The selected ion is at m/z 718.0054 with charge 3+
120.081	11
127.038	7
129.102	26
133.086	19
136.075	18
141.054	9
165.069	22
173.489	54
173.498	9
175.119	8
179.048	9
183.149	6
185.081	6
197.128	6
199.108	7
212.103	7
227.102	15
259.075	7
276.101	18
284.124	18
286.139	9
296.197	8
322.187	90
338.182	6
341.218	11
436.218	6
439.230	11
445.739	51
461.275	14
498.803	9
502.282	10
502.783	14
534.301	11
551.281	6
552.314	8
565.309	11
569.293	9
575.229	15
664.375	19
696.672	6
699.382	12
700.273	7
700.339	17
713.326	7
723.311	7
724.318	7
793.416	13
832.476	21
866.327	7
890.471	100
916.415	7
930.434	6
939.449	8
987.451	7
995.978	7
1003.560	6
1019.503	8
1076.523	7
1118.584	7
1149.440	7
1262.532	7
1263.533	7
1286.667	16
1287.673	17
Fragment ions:
mz,ion
175.119,y1
322.187,y2
565.309,y4
664.375,y5
793.416,y6
890.471,y7
445.739,y7^2
1003.560,y8
502.282,y8^2
1118.584,y9
1286.667,y11
276.101,b2
866.327,b6
1149.440,b9
575.229,b9^2
1262.532,b10
551.281,y9-NH3^2
699.382,y12-NH3^2
930.434,y15-NH3^2
212.103,b2-CH4SO
259.075,b2-NH3
696.672,parent-CH4SO^3
199.108,PE-CO internal
227.102,PE internal
284.124,PAD internal
569.293,PEVKD internal
120.081,Imm-F
1263.533,b10 iso1
1287.673,y11 iso1
Sequence: M(+15.99)QEDW(+31.99)KPADIPEVKDFR
Confidence: 85%
Lower-ranked matches: none close
Formula: C94H142N24O32S
Calculated mass: 2150.9943 Da
Precursor error: +0.0 ppm
Share of listed intensity explained: 56%
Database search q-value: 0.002

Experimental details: Protease used: trypsin. Run on Orbitrap Fusion, fragmented with HCD.